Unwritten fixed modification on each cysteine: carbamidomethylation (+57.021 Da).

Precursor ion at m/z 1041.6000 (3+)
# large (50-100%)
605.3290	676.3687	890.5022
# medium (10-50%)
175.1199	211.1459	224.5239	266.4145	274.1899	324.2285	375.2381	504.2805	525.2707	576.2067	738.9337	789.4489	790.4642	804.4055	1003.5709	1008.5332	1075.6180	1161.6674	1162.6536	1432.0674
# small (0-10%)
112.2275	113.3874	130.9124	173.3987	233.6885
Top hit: GGISNILEELVVQPLLVSVSALTLATETVR picked at isotope +1
Estimated confidence: 0.85
PTMs: none; Intensity explained: 69%; Backbone bonds with an ion: 9 of 29; Species: Homo sapiens
Annotated peaks:
| m/z | ion |
|---|---|
| 175.1199 | y1 |
| 211.1459 | int. PL |
| 274.1899 | y2 |
| 324.2285 | int. PLL |
| 375.2381 | y3 |
| 504.2805 | y4 |
| 525.2707 | b6-NH3 |
| 605.3290 | y5 |
| 676.3687 | y6 |
| 789.4489 | y7 |
| 890.5022 | y8 |
| 1008.5332 | b10-H2O |
| 1161.6674 | y11 |

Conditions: Sampled organism(s): Homo sapiens. The protease here was trypsin. MS2 fragmentation method: HCD.